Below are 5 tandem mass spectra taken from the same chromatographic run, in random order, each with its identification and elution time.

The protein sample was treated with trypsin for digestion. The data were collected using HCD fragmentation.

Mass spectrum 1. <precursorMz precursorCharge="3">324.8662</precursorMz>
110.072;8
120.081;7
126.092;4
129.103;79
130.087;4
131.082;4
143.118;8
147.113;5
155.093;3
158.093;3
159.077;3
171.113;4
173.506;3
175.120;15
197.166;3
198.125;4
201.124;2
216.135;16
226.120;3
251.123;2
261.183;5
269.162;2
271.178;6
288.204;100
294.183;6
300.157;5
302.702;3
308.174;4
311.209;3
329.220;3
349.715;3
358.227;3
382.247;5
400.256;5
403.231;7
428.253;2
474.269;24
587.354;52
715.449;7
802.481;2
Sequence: VASKLADLR
Confidence: confident, 99%
Other candidates: none found
Labelled peaks: 131.082 -> internal AS-CO | 143.118 -> a2 | 158.093 -> y1-NH3 | 159.077 -> internal AS | 171.113 -> b2 | 175.120 -> y1 | 198.125 -> internal SK-H2O | 216.135 -> internal SK | 271.178 -> y2-NH3 | 288.204 -> y2 | 294.183 -> y5++ | 300.157 -> internal LAD | 311.209 -> internal SKL-H2O | 329.220 -> internal SKL | 349.715 -> y6-NH3++ | 358.227 -> y6++ | 400.256 -> internal ASKL | 403.231 -> y3 | 428.253 -> y8-H2O++ | 474.269 -> y4 | 587.354 -> y5 | 715.449 -> y6 | 802.481 -> y7
Eluted at 43.4 min

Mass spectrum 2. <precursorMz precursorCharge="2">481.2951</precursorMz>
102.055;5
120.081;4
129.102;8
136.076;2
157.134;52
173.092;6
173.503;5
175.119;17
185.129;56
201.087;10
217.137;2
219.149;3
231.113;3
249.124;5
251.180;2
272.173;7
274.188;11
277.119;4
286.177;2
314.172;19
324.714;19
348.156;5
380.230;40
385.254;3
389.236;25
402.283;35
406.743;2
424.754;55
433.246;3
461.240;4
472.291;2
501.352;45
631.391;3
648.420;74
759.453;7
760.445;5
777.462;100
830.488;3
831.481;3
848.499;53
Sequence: LAEFVKVR
Confidence: confident, 99%
Other candidates: none found
Labelled peaks: 102.055 -> immonium E | 120.081 -> immonium F | 157.134 -> a2 | 173.092 -> internal AE-CO | 175.119 -> y1 | 185.129 -> b2 | 201.087 -> internal AE | 249.124 -> internal EF-CO | 251.180 -> y4++ | 274.188 -> y2 | 277.119 -> internal EF | 286.177 -> a3 | 314.172 -> b3 | 324.714 -> y5++ | 348.156 -> internal AEF | 380.230 -> y6-H2O++ | 385.254 -> y3-NH3 | 389.236 -> y6++ | 402.283 -> y3 | 424.754 -> y7++ | 433.246 -> a4 | 461.240 -> b4 | 472.291 -> p-H2O++ | 501.352 -> y4 | 631.391 -> y5-NH3 | 648.420 -> y5 | 759.453 -> y6-H2O | 777.462 -> y6 | 830.488 -> y7-H2O | 831.481 -> y7-NH3 | 848.499 -> y7
Eluted at 47.1 min

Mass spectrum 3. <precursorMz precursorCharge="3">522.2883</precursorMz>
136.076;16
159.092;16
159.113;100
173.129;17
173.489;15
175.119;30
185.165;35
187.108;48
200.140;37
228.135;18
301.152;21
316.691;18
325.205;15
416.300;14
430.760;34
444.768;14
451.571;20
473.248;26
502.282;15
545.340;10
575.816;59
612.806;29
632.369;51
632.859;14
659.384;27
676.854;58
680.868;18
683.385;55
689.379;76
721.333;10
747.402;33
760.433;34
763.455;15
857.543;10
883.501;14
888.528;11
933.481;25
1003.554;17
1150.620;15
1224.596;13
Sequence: LVKGAYWDSEIKR
Confidence: confident, 99%
Other candidates: none found
Labelled peaks: 136.076 -> immonium Y | 159.092 -> immonium W | 175.119 -> y1 | 185.165 -> a2 | 200.140 -> y3-NH3++ | 316.691 -> b6++ | 416.300 -> y3 | 451.571 -> y11+++ | 545.340 -> y4 | 612.806 -> y10++ | 632.369 -> b6 | 676.854 -> y11++ | 747.402 -> y6 | 933.481 -> b8 | 1224.596 -> y10
Probable second peptide in the scan: SVNIFDKTGAEVKR, 3+, precursor 521.95. Ions: 187.108 -> b2 | 301.152 -> b3 | 659.384 -> y6 | 760.433 -> y7 | 888.528 -> y8 | 1003.554 -> y9 | 1150.620 -> y10
Eluted at 47.6 min

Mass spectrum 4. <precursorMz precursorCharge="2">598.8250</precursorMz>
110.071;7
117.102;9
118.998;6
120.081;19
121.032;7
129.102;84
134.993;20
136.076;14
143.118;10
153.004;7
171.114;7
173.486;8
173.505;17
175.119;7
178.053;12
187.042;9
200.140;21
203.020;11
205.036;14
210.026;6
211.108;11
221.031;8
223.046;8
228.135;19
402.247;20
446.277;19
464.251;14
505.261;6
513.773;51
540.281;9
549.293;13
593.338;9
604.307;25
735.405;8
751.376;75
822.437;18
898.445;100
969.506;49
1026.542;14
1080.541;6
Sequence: VAKFFSDIGGR
Confidence: confident, 99%
Other candidates: none found
Labelled peaks: 120.081 -> immonium F | 143.118 -> a2 | 171.114 -> b2 | 175.119 -> y1 | 200.140 -> internal AK | 228.135 -> internal IGG | 402.247 -> y4 | 446.277 -> b4 | 505.261 -> y9-NH3++ | 513.773 -> y9++ | 540.281 -> y10-H2O++ | 549.293 -> y10++ | 604.307 -> y6 | 751.376 -> y7 | 898.445 -> y8 | 1026.542 -> y9 | 1080.541 -> y10-NH3
Eluted at 51.5 min

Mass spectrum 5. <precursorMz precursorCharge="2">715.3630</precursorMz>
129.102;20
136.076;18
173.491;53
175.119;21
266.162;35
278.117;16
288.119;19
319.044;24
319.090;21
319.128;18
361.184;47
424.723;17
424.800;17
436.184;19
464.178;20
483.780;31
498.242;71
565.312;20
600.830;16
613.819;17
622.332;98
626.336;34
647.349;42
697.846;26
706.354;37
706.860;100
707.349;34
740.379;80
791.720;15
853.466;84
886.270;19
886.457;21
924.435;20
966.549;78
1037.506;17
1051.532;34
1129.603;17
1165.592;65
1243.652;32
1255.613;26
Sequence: GEGGYLLNKHGER
Confidence: confident, 99%
Other candidates: none found
Labelled peaks: 136.076 -> immonium Y | 175.119 -> y1 | 266.162 -> internal KH | 361.184 -> y3 | 436.184 -> a5 | 464.178 -> b5 | 483.780 -> y8++ | 498.242 -> y4 | 565.312 -> y9++ | 613.819 -> y11-NH3++ | 622.332 -> y11++ | 626.336 -> y5 | 706.354 -> p-H2O++ | 706.860 -> p-NH3++ | 740.379 -> y6 | 853.466 -> y7 | 966.549 -> y8 | 1051.532 -> b10-H2O | 1129.603 -> y9 | 1243.652 -> y11 | 1255.613 -> b12
Eluted at 40.9 min